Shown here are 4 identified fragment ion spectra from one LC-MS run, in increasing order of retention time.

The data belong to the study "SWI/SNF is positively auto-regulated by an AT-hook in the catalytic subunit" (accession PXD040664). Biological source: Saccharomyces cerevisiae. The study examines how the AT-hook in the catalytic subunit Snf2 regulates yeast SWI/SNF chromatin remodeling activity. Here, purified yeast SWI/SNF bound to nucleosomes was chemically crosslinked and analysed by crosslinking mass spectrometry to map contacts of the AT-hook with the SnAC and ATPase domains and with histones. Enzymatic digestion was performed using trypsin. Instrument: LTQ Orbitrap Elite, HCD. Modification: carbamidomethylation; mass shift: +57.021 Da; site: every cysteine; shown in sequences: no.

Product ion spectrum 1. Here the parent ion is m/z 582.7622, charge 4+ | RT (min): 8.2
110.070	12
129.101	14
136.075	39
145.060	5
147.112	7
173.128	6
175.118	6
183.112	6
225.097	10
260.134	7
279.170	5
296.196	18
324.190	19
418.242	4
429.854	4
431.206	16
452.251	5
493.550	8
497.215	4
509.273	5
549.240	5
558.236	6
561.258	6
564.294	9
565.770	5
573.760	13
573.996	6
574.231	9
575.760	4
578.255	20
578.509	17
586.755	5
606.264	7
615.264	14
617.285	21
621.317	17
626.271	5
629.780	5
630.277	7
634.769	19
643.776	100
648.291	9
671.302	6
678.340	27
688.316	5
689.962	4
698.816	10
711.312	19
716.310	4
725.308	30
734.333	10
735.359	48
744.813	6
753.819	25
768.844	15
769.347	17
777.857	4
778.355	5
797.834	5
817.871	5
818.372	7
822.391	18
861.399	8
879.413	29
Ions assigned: {"110.070": "immonium H", "129.101": "y1-H2O+", "136.075": "immonium Y", "145.060": "internal SG", "147.112": "y1+", "225.097": "b2+", "431.206": "y11-H2O++", "549.240": "b13-H2O++", "558.236": "b13++", "564.294": "y6+", "578.255": "precursor-H2O++++", "578.509": "precursor-NH3++++", "586.755": "b14++", "606.264": "b15-H2O++", "615.264": "b15++", "621.317": "y7+", "634.769": "b16-H2O++", "643.776": "b16++", "678.340": "y8+", "716.310": "b17-H2O++", "725.308": "b17++", "735.359": "y9+", "744.813": "b18-H2O++", "753.819": "b18++", "822.391": "y10+", "861.399": "y11-H2O+", "879.413": "y11+"}
Proposed sequence: HSSGGGSR[+14.0157]GGSSSGGGYGSGGGGSSSVK [90%]

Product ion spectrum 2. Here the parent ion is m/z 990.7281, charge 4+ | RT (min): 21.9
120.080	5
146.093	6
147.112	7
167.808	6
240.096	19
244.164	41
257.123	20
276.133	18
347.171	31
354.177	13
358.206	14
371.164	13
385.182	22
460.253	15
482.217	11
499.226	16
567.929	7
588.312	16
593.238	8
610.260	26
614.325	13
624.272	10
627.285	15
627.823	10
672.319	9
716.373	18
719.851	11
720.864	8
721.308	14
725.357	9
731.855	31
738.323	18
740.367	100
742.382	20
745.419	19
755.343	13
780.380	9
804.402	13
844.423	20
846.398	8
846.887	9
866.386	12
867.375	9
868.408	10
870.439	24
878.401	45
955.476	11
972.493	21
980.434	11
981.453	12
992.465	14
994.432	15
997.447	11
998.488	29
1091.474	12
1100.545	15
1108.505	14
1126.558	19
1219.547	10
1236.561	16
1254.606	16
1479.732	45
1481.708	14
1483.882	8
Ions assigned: {"120.080": "immonium F", "147.112": "y1+", "244.164": "y2+", "257.123": "internal QQ", "276.133": "b2+", "347.171": "b3+", "354.177": "internal QQP", "358.206": "y3+", "371.164": "internal QQN", "385.182": "internal QQQ", "460.253": "b4+", "499.226": "internal QQQN", "588.312": "b5+", "614.325": "y5+", "627.823": "y10++", "716.373": "b6+", "725.357": "y6-NH3+", "731.855": "y12-NH3++", "740.367": "y12++", "742.382": "y6+", "804.402": "y13++", "844.423": "b7+", "870.439": "y7+", "955.476": "b8-NH3+", "972.493": "b8+", "998.488": "y8+", "1100.545": "b9+", "1126.558": "y9+", "1254.606": "y10+", "1479.732": "y12+"}
Proposed sequence: FQALQQQQQQQQNQQQQNQQPQQQQQQQQNPK [99%]

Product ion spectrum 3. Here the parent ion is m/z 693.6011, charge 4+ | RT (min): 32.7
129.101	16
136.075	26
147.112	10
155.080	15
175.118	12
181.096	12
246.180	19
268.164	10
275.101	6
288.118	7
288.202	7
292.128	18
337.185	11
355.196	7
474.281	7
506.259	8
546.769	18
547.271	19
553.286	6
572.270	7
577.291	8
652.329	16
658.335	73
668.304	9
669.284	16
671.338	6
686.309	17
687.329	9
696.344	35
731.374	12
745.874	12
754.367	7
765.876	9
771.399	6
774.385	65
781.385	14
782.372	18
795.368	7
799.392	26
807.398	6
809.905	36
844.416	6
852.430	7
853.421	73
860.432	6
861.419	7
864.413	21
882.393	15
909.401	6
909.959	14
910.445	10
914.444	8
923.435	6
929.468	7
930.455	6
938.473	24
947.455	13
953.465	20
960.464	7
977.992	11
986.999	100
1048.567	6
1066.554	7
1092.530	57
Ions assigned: {"129.101": "y1-H2O+", "147.112": "y1+", "155.080": "internal PG", "246.180": "y2+", "268.164": "internal IPG", "288.118": "internal SEA", "355.196": "internal PGLS", "658.335": "y19+++", "668.304": "b8-H2O+", "669.284": "b8-NH3+", "686.309": "b8+", "687.329": "y12-H2O++", "696.344": "y12++", "745.874": "y13++", "765.876": "y14-NH3++", "771.399": "a9+", "774.385": "y14++", "781.385": "b9-H2O+", "782.372": "b9-NH3+", "799.392": "b9+", "809.905": "y15++", "844.416": "y16-H2O++", "853.421": "y16++", "909.959": "y17++", "929.468": "y18-H2O++", "938.473": "y18++", "953.465": "b11+", "977.992": "y19-H2O++", "986.999": "y19++", "1048.567": "y9+", "1066.554": "b12+"}
Proposed sequence: GAVGNSEAIPGLSAGVNNDNTKESKDVK [90%]

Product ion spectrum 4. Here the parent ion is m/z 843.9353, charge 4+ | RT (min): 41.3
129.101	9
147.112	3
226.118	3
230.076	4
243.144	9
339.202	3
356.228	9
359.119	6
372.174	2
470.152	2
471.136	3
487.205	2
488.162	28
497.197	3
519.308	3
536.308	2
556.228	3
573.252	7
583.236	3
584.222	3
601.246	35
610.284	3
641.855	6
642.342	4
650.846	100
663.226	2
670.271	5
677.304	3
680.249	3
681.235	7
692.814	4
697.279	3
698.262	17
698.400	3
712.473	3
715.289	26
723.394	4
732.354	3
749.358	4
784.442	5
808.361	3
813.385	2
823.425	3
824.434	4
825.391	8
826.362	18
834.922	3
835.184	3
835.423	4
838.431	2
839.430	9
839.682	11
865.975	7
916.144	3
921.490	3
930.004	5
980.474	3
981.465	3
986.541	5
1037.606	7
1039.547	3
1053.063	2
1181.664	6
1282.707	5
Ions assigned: {"129.101": "y1-H2O+", "147.112": "y1+", "356.228": "internal VQK", "497.197": "b4-NH3+", "519.308": "y9++", "610.284": "b5-NH3+", "641.855": "y12++", "692.814": "b11-NH3++", "698.400": "y13++", "712.473": "y6+", "749.358": "b12-NH3++", "784.442": "y15++", "813.385": "b13-NH3++", "839.430": "precursor-H2O++++", "839.682": "precursor-NH3++++", "865.975": "y16++", "916.144": "y24+++", "921.490": "y17-NH3++", "930.004": "y17++", "980.474": "b16-H2O++", "986.541": "y18++", "1037.606": "y9+", "1039.547": "y27+++", "1181.664": "y11+", "1282.707": "y12+"}
Proposed sequence: QQEQLKQM[+15.9949]DQQLQYTALTGSPNNPLVQKK [90%]